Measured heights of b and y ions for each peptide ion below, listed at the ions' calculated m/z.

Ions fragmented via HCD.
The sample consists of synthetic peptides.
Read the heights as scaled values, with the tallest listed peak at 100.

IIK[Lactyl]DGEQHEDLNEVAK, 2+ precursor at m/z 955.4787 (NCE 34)
147.113 38 (y1), 218.150 83 (y2), 227.175 13 (b2), 317.218 21 (y3), 427.292 37 (b3),
728.383 70 (b6), 788.415 15 (y7), 917.457 21 (y8), 1182.575 100 (y10)

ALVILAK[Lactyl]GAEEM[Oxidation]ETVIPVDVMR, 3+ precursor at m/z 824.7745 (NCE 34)
175.119 19 (y1), 185.128 26 (b2), 284.197 30 (b3), 358.692 13 (y6++), 397.281 21 (b4),
405.228 22 (y3), 510.365 5 (b5), 520.255 7 (y4), 581.402 8 (b6), 619.323 5 (y5),
716.376 100 (y6), 781.518 8 (b7), 829.460 39 (y7), 928.528 21 (y8), 1029.576 11 (y9),
1158.619 11 (y10)

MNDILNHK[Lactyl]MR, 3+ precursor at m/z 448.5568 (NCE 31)
175.119 61 (y1), 246.091 26 (b2), 306.159 43 (y2), 322.171 45 (y4++), 361.118 15 (b3),
379.192 61 (y5++), 435.734 84 (y6++), 474.202 1 (b4), 492.276 62 (y7++), 506.276 60 (y3),
549.790 78 (y8++), 585.276 3 (b9++), 606.811 89 (y9++), 643.334 77 (y4), 701.329 2 (b6),
757.377 100 (y5), 838.388 2 (b7), 870.461 80 (y6), 983.545 9 (y7), 1038.504 2 (b8),
1098.572 1 (y8)

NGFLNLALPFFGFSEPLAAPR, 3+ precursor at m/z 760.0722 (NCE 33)
172.072 5 (b2), 175.119 14 (y1), 272.172 11 (y2), 312.695 15 (y6++), 343.209 8 (y3),
414.246 17 (y4), 527.330 11 (y5), 624.383 100 (y6), 753.425 17 (y7), 840.457 43 (y8),
987.526 12 (y9), 1044.547 37 (y10), 1191.616 17 (y11), 1338.684 3 (y12), 1435.737 6 (y13)

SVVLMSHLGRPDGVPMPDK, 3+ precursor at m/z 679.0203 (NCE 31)
147.113 43 (y1), 180.100 1 (y3++), 187.108 100 (b2), 262.140 15 (y2), 286.176 56 (b3),
294.147 1 (y5++), 359.193 79 (y3), 372.191 5 (y7++), 399.260 16 (b4), 490.233 1 (y4),
530.301 2 (b5), 540.803 6 (b10++), 556.282 2 (y10++), 584.793 9 (y11++), 587.286 22 (y5),
641.335 11 (y12++), 675.353 4 (b13++), 686.354 1 (y6), 709.864 6 (y13++), 724.888 8 (b14++),
743.376 10 (y7), 753.380 34 (y14++), 754.392 18 (b7), 773.414 5 (b15++), 818.900 39 (y15++),
838.934 2 (b16++), 867.476 2 (b8), 875.442 27 (y16++), 924.497 3 (b9), 924.977 12 (y17++),
944.974 4 (b18++), 955.455 11 (y9), 1080.598 3 (b10), 1111.556 3 (y10), 1168.578 5 (y11),
1281.662 1 (y12)

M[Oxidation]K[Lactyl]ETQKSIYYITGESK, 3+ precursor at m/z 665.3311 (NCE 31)
147.113 32 (y1), 234.145 32 (y2), 363.187 10 (y3), 399.206 43 (y7++), 417.705 13 (b6++),
420.209 52 (y4), 461.221 8 (b7++), 517.763 2 (b8++), 521.257 55 (y5), 578.249 2 (b4),
599.295 11 (b9++), 634.341 47 (y6), 680.826 4 (b10++), 759.396 3 (y13++), 797.404 65 (y7),
921.435 22 (b7), 924.440 2 (b15++), 960.467 100 (y8), 1034.519 7 (b8), 1073.551 10 (y9),
1160.583 8 (y10), 1197.582 6 (b9), 1360.645 2 (b10)